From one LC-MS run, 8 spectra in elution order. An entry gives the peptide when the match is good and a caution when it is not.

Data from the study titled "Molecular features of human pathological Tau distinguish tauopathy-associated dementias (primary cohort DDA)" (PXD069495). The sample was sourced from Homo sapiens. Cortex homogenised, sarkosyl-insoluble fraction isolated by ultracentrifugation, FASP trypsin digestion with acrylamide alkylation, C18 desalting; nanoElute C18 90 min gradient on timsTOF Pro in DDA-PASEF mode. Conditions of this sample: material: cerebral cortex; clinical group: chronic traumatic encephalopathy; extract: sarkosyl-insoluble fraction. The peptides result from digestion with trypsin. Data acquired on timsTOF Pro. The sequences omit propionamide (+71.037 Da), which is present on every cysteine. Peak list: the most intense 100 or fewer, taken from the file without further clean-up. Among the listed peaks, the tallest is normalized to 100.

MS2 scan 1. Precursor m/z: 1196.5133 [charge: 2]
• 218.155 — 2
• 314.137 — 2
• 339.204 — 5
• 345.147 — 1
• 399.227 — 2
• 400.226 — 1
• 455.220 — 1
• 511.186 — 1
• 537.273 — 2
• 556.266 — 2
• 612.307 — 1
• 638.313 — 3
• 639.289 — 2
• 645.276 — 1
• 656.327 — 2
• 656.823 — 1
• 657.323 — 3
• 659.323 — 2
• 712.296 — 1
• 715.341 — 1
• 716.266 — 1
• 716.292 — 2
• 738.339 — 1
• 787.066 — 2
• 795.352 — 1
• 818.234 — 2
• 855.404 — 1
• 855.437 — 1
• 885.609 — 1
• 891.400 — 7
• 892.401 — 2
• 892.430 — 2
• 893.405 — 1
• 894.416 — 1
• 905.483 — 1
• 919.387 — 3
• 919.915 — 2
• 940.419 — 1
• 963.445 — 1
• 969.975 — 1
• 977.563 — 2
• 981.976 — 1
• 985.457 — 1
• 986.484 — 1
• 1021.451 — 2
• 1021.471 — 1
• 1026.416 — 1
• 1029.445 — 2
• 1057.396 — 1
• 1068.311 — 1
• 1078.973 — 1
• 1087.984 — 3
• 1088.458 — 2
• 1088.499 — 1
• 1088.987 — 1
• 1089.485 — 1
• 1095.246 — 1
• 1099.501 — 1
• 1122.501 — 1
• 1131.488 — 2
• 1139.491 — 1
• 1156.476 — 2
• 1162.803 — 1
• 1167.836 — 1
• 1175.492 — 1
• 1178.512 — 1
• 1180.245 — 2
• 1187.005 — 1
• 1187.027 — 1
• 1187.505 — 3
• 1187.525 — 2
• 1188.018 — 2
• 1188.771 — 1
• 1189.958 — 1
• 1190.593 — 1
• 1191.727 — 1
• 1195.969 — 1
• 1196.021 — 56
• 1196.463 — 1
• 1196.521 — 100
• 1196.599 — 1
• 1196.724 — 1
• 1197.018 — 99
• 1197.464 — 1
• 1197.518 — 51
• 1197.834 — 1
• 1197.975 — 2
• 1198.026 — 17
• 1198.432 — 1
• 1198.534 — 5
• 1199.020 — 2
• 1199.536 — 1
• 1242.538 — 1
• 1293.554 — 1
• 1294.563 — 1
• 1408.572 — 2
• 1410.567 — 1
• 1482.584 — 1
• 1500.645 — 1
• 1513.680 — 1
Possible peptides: {"ESPLQTPTEDGSEEPGSETSDAK isolated at M+1": "90%"}
Mods: none; Intensity explained: 75%; Organism: Homo sapiens
Ion assignments: 1196.521 precursor^2 13C, 1197.018 precursor^2 13C2, 1196.021 precursor^2, 1197.518 precursor^2 13C3, 891.400 y9, 339.204 internal-PLQ, 638.313 b6-H2O, 1087.984 y21^2, 1187.505 precursor-NH3^2, 892.401 y9 13C, 656.327 b6, 1131.488 y22^2, 1408.572 y14, 537.273 b5-H2O, 639.289 b6-NH3, 314.137 b3, 1187.005 precursor-H2O^2, 1294.563 y13 13C, 893.405 y9 13C2, 1293.554 y13, 1078.973 y21-H2O^2, 1122.501 y22-H2O^2, 1242.538 b12, 1500.645 b14, 894.416 y9 13C3

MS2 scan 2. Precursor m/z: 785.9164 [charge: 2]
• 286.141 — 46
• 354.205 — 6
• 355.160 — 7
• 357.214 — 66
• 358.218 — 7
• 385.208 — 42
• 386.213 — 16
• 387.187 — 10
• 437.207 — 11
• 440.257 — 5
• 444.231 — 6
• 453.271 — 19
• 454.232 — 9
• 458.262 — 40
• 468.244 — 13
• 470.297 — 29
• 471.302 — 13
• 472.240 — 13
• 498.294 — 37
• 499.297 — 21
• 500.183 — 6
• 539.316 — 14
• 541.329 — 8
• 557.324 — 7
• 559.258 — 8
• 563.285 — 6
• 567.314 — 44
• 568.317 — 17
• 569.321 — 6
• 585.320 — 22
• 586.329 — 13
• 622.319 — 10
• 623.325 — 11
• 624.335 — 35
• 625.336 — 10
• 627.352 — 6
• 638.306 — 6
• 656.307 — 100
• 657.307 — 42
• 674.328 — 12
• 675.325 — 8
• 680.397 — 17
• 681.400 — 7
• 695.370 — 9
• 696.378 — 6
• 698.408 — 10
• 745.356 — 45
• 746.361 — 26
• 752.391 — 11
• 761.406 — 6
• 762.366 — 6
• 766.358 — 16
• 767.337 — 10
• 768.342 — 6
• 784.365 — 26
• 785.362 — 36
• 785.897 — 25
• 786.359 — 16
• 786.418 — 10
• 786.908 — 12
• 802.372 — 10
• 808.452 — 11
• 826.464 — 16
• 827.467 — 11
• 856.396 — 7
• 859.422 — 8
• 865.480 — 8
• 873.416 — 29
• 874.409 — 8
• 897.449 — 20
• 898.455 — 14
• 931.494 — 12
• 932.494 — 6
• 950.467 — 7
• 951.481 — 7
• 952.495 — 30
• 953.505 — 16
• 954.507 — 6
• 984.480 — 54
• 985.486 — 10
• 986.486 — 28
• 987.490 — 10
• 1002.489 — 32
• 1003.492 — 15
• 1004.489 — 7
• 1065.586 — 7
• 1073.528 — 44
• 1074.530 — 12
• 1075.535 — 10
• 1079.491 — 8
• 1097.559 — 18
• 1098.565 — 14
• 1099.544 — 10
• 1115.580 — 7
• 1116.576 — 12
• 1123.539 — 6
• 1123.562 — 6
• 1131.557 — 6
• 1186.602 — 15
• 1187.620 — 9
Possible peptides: {"LGDVISIQP[Oxidation]CPDVK": "70%", "other": "30%"}
Ion assignments: 357.214 a4, 286.141 b3, 745.356 y6, 1073.528 y9, 567.314 b6-H2O, 385.208 b4, 458.262 y4, 498.294 b5, 470.297 a5, 873.416 y7, 986.486 y8, 746.361 y6 13C, 585.320 b6, 499.297 b5 13C, 680.397 b7-H2O, 568.317 b6-H2O 13C, 386.213 b4 13C, 826.464 b8, 1186.602 y10, 471.302 a5 13C, 1074.530 y9 13C, 808.452 b8-H2O, 437.207 y7^2, 827.467 b8 13C, 1075.535 y9 13C2, 987.490 y8 13C, 698.408 b7, 358.218 a4 13C, 856.396 y7-NH3, 681.400 b7-H2O 13C, 500.183 internal-P[Oxidation]CPD, 569.321 b6-H2O 13C2, 440.257 y4-H2O

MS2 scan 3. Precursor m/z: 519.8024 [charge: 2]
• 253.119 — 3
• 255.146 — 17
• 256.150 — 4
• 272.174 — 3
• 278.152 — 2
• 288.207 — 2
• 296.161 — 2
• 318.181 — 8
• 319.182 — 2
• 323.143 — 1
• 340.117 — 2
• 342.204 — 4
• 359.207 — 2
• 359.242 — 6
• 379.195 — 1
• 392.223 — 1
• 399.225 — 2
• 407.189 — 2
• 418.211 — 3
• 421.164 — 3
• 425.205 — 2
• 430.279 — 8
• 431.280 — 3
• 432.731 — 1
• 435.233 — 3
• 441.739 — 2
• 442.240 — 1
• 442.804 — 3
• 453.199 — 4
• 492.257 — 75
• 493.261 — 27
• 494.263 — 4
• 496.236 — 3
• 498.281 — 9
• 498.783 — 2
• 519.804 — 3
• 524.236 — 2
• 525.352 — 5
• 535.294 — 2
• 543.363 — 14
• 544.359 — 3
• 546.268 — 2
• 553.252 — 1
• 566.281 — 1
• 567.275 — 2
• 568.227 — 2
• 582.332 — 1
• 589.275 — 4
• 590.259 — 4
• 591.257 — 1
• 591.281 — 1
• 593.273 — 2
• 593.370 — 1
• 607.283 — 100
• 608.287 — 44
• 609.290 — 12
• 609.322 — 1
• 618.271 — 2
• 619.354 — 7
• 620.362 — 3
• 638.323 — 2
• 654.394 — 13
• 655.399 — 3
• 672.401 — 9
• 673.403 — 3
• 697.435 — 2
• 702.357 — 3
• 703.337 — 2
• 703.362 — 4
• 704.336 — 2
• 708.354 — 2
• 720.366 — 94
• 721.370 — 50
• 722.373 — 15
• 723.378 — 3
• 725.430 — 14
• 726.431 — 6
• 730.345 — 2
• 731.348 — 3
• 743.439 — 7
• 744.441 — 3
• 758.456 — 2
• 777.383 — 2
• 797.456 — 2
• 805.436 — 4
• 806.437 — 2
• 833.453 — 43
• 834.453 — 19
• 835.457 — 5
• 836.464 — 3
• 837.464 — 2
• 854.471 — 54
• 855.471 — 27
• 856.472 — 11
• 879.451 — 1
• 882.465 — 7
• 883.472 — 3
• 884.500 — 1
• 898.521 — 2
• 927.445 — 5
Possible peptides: {"ALE[Dehydrated]AELAALR": "45%", "ALEAE[Dehydrated]LAALR": "45%"}
The fragments leave the site open.
Organism: Homo sapiens
Ion assignments for the first candidate: 854.471 y8, 855.471 y8 13C, 725.430 y7-H2O, 543.363 y5, 654.394 y6-H2O, 856.472 y8 13C2, 672.401 y6, 430.279 y4, 743.439 y7, 359.242 y3, 726.431 y7-H2O 13C, 496.236 b5, 431.280 y4 13C, 519.804 precursor^2, 673.403 y6 13C, 744.441 y7 13C, 655.399 y6-H2O 13C, 425.205 internal-LE[Dehydrated]AE, 296.161 b3, 278.152 b3-H2O, 288.207 y2, 609.322 b6

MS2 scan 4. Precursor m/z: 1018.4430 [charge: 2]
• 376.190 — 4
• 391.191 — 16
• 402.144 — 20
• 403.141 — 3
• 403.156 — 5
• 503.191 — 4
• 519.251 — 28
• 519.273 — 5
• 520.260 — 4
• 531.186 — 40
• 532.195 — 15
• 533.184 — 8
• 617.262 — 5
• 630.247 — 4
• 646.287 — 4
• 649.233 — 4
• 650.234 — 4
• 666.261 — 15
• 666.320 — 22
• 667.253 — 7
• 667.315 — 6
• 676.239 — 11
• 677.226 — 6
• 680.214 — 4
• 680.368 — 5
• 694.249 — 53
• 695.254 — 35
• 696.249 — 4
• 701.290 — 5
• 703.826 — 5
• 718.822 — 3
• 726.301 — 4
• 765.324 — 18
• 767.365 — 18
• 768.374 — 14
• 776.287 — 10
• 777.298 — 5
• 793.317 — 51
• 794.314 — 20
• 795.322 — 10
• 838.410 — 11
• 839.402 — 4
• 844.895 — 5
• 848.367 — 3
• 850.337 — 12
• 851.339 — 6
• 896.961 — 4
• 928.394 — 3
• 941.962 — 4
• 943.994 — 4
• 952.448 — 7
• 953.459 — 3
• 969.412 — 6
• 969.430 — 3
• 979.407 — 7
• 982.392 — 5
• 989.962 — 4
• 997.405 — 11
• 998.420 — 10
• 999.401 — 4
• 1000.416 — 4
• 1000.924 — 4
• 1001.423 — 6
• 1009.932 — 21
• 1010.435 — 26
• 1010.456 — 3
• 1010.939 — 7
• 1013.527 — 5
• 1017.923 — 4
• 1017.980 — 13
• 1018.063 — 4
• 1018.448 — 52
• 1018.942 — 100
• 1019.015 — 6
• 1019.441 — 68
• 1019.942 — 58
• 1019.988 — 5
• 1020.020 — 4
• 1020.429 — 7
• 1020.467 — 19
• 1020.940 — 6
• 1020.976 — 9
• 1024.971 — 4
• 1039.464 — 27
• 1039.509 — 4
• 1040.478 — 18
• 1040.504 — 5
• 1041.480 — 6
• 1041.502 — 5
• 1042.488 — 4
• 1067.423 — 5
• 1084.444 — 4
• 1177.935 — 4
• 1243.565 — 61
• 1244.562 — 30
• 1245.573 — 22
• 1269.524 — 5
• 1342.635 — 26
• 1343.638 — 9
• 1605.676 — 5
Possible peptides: {"[Formyl]-MAGNEYVGFSNATFQSER": "75%", "other": "25%"}
Ion assignments: 1018.942 precursor^2 13C, 1019.441 precursor^2 13C2, 1243.565 y11, 1019.942 precursor^2 13C3, 694.249 b6, 1018.448 precursor^2, 793.317 b7, 531.186 b5, 695.254 b6 13C, 1244.562 y11 13C, 519.251 y4, 1010.435 precursor-NH3^2 13C, 1342.635 y12, 1245.573 y11 13C2, 666.320 y5, 1009.932 precursor-NH3^2, 402.144 b4, 794.314 b7 13C, 765.324 a7, 767.365 y6, 391.191 y3, 768.374 y6 13C, 850.337 b8, 997.405 b9, 676.239 b6-H2O, 838.410 y7, 795.322 b7 13C2, 776.287 b7-NH3, 1343.638 y12 13C, 952.448 y8, 1010.939 precursor-NH3^2 13C2, 677.226 b6-NH3, 851.339 b8 13C, 969.412 a9, 1269.524 b12, 1084.444 b10, 503.191 a5, 953.459 y8 13C

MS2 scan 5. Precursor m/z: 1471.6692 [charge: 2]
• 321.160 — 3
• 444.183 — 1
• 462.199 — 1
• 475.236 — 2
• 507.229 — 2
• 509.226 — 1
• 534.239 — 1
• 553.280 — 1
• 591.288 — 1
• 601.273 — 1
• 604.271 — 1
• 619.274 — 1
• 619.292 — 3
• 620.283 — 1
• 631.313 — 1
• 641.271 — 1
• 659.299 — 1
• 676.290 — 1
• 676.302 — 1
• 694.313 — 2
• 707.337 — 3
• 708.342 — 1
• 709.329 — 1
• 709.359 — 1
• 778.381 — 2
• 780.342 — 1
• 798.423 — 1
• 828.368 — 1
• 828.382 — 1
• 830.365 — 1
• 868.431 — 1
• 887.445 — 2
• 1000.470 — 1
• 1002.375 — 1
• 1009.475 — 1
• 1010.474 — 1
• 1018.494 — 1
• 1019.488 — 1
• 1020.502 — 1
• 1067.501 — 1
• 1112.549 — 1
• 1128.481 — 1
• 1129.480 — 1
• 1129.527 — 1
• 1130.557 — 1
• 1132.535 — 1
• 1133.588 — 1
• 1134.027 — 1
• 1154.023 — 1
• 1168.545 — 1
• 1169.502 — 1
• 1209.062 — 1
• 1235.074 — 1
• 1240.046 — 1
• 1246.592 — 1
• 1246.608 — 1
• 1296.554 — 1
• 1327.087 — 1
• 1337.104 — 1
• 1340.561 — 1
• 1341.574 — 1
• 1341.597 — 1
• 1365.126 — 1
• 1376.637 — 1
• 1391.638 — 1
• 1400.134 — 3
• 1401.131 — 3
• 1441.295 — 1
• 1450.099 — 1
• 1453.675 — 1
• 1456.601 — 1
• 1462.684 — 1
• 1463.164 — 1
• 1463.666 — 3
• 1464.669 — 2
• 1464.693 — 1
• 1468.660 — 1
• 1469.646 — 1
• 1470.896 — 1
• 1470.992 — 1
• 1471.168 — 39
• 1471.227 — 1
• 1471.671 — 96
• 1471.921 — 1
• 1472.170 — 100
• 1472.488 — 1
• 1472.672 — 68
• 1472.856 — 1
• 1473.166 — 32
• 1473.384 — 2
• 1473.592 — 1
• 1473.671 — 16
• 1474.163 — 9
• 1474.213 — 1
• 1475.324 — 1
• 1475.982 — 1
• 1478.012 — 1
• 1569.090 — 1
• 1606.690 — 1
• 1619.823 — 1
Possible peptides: {"AAFGQGSGPIMLDEVQ[Deamidated]CTGTEASLADCK": "35%", "AAFGQGSGPIMLDEVQCTGTEASLADCK isolated at M+1": "30%", "other": "35%"}
The extra dalton could be deamidation or an isotope peak.
Ion assignments for the first candidate: 1472.170 precursor^2 13C, 1471.671 precursor^2, 1472.672 precursor^2 13C2, 1473.166 precursor^2 13C3, 619.292 b7, 1463.666 precursor-NH3^2 13C, 707.337 y6, 321.160 y2, 507.229 y4, 778.381 y7, 475.236 b5, 1154.023 y21-NH3^2, 1463.164 precursor-NH3^2, 868.431 b10-H2O, 1462.684 precursor-H2O^2, 1134.027 y20^2, 1469.646 y13, 676.302 b8, 708.342 y6 13C, 1130.557 b12, 1000.470 b11-NH3, 1341.574 y12 13C, 1112.549 b12-H2O, 591.288 a7, 601.273 b7-H2O, 1327.087 y25^2, 1340.561 y12, 1391.638 y26-H2O^2

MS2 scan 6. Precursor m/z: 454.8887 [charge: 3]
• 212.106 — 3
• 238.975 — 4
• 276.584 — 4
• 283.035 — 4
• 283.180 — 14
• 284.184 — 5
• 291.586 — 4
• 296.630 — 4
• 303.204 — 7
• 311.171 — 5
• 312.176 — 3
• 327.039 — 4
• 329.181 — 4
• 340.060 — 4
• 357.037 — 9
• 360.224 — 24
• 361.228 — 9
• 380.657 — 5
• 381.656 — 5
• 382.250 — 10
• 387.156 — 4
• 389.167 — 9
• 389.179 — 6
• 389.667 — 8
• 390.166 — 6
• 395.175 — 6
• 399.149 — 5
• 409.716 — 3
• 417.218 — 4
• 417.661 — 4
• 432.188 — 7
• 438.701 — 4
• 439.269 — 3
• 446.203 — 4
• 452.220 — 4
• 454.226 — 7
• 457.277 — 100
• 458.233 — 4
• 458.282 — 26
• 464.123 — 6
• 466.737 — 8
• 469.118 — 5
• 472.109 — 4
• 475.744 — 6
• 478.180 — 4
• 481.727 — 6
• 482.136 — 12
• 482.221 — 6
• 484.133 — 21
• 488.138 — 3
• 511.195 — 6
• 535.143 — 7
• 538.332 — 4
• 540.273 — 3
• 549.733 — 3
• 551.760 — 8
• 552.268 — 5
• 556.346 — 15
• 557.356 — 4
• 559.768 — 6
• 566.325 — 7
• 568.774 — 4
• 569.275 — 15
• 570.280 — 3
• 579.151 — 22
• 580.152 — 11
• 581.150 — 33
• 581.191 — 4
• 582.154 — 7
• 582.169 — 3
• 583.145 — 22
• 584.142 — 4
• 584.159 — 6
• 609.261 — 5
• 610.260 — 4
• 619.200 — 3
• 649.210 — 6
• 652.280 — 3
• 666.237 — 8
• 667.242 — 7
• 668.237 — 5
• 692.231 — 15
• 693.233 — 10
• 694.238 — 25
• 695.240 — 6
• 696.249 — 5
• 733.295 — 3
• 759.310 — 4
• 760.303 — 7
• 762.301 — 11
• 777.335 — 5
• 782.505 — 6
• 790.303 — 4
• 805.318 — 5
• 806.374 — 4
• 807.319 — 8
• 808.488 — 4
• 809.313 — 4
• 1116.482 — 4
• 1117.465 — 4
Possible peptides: {"QIGDNLIVPGGVK, carrying an iron(III) ion in place of three protons (+52.911 Da) at an undetermined site": "90%"}
Organism: Homo sapiens
Ion assignments: 457.277 y5, 581.150 b5, 458.282 y5 13C, 694.238 b6, 360.224 y4, 556.346 y6, 361.228 y4 13C, 666.237 a6, 807.319 b7, 582.154 b5 13C, 303.204 y3, 695.240 b6 13C, 782.505 y8, 311.171 internal-VPGG, 696.249 b6 13C2, 790.303 b7-NH3, 1117.465 b11

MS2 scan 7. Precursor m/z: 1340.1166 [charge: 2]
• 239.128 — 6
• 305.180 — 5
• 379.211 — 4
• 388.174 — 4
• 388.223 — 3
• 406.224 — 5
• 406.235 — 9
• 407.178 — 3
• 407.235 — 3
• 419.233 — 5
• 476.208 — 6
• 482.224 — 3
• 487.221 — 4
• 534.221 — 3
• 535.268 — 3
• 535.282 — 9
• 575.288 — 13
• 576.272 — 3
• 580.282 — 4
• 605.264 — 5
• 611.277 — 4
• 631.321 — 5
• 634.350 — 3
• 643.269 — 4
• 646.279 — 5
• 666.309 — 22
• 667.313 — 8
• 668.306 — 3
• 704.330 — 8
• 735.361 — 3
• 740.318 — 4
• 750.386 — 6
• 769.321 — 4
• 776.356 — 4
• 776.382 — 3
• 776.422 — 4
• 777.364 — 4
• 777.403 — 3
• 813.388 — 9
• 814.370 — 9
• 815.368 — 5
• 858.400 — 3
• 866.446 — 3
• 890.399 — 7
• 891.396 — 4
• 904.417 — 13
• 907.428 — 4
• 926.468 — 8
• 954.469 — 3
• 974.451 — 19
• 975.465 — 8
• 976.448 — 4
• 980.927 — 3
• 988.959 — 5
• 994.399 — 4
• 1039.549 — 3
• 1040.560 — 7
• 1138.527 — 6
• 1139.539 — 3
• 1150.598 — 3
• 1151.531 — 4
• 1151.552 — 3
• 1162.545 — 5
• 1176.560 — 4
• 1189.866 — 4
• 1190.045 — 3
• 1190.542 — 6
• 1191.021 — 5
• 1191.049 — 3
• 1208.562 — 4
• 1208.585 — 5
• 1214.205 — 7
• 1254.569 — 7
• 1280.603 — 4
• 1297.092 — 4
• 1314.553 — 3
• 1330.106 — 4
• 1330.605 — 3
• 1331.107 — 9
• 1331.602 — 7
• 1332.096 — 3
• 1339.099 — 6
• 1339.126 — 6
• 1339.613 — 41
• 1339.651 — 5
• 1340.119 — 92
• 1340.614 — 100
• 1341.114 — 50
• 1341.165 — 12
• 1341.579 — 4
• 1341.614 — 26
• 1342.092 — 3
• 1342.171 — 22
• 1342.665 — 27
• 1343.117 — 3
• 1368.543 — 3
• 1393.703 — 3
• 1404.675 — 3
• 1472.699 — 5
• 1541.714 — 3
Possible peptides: {"AVEFQEAQ[Deamidated]AYADDNSLLFMETSAK": "55%", "AVEFQEAQAYADDNSLLFMETSAK isolated at M+1": "20%", "AVEFQ[Deamidated]EAQAYADDNSLLFMETSAK": "15%"}
Organism: Homo sapiens
Ion assignments for the first candidate: 1340.614 precursor^2 13C, 1340.119 precursor^2, 1341.114 precursor^2 13C2, 1341.614 precursor^2 13C3, 666.309 y6, 575.288 b5, 904.417 b8, 406.235 y4, 1331.107 precursor-H2O^2, 813.388 y7, 926.468 y8, 704.330 b6, 667.313 y6 13C, 1331.602 precursor-H2O^2 13C, 1138.527 b10, 1190.542 y21^2, 305.180 y3, 1191.049 y21^2 13C, 1139.539 b10 13C, 407.235 y4 13C, 1332.096 precursor-H2O^2 13C2, 1541.714 y14, 534.221 internal-EFQE, 388.223 y4-H2O, 1039.549 y9, 535.268 y5

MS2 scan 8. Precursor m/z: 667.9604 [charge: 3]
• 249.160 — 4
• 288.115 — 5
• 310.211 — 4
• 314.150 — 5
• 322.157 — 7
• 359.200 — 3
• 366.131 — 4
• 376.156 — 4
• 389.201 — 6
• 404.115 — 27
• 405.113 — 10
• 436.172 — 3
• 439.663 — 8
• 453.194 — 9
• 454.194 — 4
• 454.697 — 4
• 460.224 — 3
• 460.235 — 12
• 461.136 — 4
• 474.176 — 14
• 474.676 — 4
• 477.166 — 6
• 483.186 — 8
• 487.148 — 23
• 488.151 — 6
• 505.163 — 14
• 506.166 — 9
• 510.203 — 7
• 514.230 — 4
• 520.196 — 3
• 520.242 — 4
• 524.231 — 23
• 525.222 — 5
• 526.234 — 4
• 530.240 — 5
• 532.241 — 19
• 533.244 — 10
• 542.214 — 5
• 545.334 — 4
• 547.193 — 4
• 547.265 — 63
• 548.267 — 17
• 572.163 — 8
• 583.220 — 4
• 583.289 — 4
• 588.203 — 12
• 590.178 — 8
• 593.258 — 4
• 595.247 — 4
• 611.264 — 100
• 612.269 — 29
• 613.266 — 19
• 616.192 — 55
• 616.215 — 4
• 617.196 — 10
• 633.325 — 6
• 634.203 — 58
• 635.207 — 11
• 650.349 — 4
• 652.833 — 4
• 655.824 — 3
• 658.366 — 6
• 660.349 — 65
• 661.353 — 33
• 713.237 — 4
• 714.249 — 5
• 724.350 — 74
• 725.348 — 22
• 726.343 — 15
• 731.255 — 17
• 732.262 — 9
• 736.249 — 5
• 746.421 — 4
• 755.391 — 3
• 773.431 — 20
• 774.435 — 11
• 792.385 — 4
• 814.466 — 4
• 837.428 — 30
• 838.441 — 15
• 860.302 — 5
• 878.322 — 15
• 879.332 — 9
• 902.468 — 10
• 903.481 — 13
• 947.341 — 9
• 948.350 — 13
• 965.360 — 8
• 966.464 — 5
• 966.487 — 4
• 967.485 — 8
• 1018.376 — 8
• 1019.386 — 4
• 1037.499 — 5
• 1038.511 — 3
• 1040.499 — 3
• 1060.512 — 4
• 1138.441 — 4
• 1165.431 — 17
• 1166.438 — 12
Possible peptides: {"[Formyl]-MEDTEPFSAELLSAMM[Oxidation]R": "75%", "[Formyl]-MEDTEPFSAELLSAM[Oxidation]MR": "15%"}
The fragments leave the site open.
Organism: Homo sapiens
Ion assignments for the first candidate: 611.264 y5, 724.350 y6, 660.349 y6-CH4SO, 547.265 y5-CH4SO, 634.203 b5, 616.192 b5-H2O, 661.353 y6-CH4SO 13C, 837.428 y7, 612.269 y5 13C, 404.115 b3, 524.231 y4, 487.148 b4-H2O, 725.348 y6 13C, 773.431 y7-CH4SO, 532.241 internal-PFSAE, 1165.431 b10, 548.267 y5-CH4SO 13C, 731.255 b6, 878.322 b7, 505.163 b4, 1166.438 b10 13C, 460.235 y4-CH4SO, 774.435 y7-CH4SO 13C, 635.207 b5 13C, 533.244 internal-PFSAE 13C, 617.196 b5-H2O 13C, 879.332 b7 13C, 506.166 b4 13C, 732.262 b6 13C, 453.194 y3, 947.341 b8-H2O, 965.360 b8, 1018.376 b9-H2O, 322.157 y2, 477.166 a4, 488.151 b4-H2O 13C, 966.464 y8, 1037.499 y9, 860.302 b7-H2O, 1019.386 b9-H2O 13C, 713.237 b6-H2O, 593.258 y5-H2O, 454.194 y3 13C, 436.172 y3-NH3, 1038.511 y9 13C